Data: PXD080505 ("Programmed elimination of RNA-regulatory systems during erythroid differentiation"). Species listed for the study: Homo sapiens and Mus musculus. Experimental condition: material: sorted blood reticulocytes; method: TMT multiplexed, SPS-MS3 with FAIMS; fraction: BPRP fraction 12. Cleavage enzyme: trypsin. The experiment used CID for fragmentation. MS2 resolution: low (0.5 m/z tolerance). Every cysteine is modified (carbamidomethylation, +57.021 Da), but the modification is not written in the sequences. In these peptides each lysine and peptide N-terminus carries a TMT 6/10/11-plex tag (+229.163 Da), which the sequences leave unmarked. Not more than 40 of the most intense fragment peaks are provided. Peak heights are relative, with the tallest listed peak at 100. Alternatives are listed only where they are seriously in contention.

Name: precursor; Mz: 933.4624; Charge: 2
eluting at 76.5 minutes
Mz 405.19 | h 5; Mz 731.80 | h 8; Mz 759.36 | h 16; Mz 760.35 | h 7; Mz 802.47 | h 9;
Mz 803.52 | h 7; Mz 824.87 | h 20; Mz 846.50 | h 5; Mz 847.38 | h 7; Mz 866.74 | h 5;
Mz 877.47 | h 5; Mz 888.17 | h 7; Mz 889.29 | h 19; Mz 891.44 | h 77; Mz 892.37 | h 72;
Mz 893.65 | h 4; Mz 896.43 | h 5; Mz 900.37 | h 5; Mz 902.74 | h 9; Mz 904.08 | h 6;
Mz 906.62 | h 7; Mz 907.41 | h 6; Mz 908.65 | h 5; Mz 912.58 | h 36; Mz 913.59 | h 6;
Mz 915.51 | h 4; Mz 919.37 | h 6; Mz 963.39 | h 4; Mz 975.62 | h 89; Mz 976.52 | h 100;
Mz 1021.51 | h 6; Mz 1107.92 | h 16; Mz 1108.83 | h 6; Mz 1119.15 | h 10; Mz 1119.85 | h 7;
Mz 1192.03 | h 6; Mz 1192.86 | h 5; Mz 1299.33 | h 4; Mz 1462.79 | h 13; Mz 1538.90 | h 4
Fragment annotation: 405.19: y3; 891.44: y7; 759.36: b5; 846.50: b6; 975.62: b7; 1462.79: y12-H2O; 760.35: b5 isotope
Interpretation: VGPYISEPPEYWEA (highly likely)
PTMs: only the fixed ones; Molecular formula: C86[13C]4H125N16[15N]O26; Monoisotopic mass: 1864.9086 Da; Mass error: +0.9 ppm; Bonds covered: 4 of 13; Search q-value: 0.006; Measured neutral mass: 1864.910 Da